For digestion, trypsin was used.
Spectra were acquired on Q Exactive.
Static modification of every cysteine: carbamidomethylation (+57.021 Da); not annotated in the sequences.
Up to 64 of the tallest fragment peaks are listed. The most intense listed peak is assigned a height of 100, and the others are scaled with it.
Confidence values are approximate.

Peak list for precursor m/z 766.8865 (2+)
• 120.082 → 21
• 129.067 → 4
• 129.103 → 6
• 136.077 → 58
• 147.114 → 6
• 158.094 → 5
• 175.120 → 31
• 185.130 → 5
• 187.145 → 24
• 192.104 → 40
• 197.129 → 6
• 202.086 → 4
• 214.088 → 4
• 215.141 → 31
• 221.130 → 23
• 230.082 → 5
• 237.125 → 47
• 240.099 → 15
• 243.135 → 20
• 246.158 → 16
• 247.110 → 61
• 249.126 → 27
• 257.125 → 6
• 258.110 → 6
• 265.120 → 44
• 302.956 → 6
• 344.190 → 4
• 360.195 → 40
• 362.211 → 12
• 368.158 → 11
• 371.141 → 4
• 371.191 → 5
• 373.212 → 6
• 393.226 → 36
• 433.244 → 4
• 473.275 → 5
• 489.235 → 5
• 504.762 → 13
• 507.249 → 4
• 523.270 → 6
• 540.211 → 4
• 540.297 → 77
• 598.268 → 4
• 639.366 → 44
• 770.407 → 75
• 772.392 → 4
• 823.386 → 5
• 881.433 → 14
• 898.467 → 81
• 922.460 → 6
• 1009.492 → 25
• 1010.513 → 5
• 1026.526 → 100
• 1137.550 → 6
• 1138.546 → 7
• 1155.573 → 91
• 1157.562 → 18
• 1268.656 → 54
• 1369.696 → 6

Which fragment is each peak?
120.082 = immonium F, 136.077 = immonium Y, 158.094 = y1-NH3, 175.120 = y1, 187.145 = internal TL-CO, 197.129 = internal TL-H2O, 215.141 = internal TL, 237.125 = a2, 240.099 = internal EQ-H2O, 243.135 = internal LE, 246.158 = y2, 247.110 = b2-H2O, 257.125 = internal QQ, 258.110 = internal EQ, 265.120 = b2, 360.195 = b3-H2O, 393.226 = y3, 489.235 = b4-H2O, 507.249 = b4, 523.270 = y4-NH3, 540.297 = y4, 639.366 = y5, 770.407 = y6, 881.433 = y7-NH3, 898.467 = y7, 1009.492 = y8-NH3, 1026.526 = y8, 1137.550 = y9-H2O, 1138.546 = y9-NH3, 1155.573 = y9, 1268.656 = y10, 1369.696 = y11

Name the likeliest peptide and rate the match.
YTLEQQMVFFAR (high, 99%)

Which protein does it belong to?
Alpha/beta-Hydrolases superfamily protein (MAB16.20, F4K2Y3), residues 698 to 709 (not unique: other genes encoding it, 5).